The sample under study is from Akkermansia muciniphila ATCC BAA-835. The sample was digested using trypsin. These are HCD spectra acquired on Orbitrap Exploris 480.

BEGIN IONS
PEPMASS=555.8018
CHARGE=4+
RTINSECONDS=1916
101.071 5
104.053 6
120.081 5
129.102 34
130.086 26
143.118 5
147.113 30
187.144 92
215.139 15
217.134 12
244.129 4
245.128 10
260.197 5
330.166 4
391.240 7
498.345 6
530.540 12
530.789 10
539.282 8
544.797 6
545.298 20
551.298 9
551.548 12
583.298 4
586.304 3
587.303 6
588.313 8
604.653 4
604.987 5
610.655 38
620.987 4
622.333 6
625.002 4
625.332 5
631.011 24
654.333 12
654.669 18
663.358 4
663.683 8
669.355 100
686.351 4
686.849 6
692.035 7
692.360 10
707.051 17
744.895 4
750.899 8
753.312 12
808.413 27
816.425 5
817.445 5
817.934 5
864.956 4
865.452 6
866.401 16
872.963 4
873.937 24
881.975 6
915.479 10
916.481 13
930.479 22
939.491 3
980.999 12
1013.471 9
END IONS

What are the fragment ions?
- y1, 147.113
- y2, 260.197
- y3, 391.240
- y13^2, 817.445
- y13^3, 545.298
- y14^2, 881.975
- y14^3, 588.313
- y15^3, 631.011
- y16^3, 669.355
- y17^3, 707.051
- y17^4, 530.540
- b2, 215.139
- b3, 330.166
- b5, 587.303
- b15^2, 915.479
- b15^3, 610.655
- b16^2, 980.999
- b16^3, 654.333
- b17^3, 692.035
- y1-H2O, 129.102
- y1-NH3, 130.086
- y14-H2O^2, 872.963
- a2, 187.144
- prec-H2O^4, 551.298
- prec-NH3^4, 551.548
- internal-DK, 244.129
- M immonium, 104.053
- y17^4 M+1, 530.789
- b16^3 M+1, 654.669

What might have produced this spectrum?
TLDKEIRTWTSLRNDMIK, 0.99